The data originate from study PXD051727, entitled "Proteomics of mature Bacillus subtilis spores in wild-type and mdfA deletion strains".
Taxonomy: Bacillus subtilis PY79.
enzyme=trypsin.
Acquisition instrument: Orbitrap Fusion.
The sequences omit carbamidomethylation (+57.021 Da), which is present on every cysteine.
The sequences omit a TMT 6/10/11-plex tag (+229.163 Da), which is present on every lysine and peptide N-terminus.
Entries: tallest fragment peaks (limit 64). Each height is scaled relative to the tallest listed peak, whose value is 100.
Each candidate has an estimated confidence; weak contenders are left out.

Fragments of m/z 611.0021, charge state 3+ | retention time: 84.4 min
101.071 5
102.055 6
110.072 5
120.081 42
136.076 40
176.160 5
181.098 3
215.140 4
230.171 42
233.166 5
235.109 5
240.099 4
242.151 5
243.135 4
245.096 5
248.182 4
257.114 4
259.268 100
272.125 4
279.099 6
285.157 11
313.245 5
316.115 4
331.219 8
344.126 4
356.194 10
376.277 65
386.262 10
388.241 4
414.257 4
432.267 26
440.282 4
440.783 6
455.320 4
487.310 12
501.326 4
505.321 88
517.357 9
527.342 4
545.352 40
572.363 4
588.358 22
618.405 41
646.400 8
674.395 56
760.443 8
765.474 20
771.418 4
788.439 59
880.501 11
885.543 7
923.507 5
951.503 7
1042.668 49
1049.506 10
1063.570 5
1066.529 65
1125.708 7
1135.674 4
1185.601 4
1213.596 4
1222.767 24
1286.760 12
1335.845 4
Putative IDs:
- TTLENYDFLEK (99%)
Calculated mass: 1829.9817 Da | Error: +1.5 ppm | Bonds covered: 10 of 10 | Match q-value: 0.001 | Species: Bacillus subtilis | Observed mass: 1829.984 Da
Fragment annotation:
505.321 → y2
376.277 → y1
1066.529 → b7
788.439 → b5
674.395 → b4
230.171 → intact tag
120.081 → imm(F)
618.405 → y3
545.352 → b3
136.076 → imm(Y)
432.267 → b2
765.474 → y4
487.310 → y2-H2O
880.501 → y5
1049.506 → b7-NH3
517.357 → a3
646.400 → a4
760.443 → a5
331.219 → b1
951.503 → b6
279.099 → internal-YD
102.055 → imm(E)
923.507 → a6
243.135 → internal-LE
527.342 → b3-H2O
1213.596 → b8
414.257 → b2-H2O
771.418 → b5-NH3
215.140 → internal-TL
1185.601 → a8